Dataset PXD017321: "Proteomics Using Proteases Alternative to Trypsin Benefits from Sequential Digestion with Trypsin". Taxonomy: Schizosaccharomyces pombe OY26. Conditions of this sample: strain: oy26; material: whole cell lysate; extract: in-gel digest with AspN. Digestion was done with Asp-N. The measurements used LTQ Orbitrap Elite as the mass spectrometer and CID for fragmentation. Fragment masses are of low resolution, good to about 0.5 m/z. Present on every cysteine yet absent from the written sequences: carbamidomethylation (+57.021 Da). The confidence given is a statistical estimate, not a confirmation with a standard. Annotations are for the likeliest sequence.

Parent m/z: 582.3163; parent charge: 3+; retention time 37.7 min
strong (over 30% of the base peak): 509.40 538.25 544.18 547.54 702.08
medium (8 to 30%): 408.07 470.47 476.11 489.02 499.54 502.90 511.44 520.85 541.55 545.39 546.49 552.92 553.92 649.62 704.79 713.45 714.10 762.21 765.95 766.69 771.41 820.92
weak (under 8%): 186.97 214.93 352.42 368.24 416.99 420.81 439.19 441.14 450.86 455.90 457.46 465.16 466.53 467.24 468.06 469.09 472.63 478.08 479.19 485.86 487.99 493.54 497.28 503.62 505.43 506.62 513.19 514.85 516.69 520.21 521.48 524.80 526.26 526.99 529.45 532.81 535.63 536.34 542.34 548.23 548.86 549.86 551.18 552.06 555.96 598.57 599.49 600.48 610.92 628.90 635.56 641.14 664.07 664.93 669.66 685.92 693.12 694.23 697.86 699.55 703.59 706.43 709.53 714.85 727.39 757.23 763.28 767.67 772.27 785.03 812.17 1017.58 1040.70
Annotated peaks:
mz,ion
702.08,y12(2+)
765.95,y13(2+) +K
544.18,y14(3+) +V
600.48,b5
771.41,b13(2+)
820.92,b14(2+) +V
547.54,b14(3+)
538.25,y14-H2O(3+)
762.21,b13-H2O(2+)
Best match: DVKKEPSEEKKLEVS (very high)
PTMs: none; Precursor mass error: +0.9 ppm; Explained intensity: 35%; Backbone bonds with an ion: 6 of 14; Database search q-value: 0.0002; Protein match: Coronin-like protein crn1 (crn1, O13923); Position in protein: 508-522; Measured neutral mass: 1743.927 Da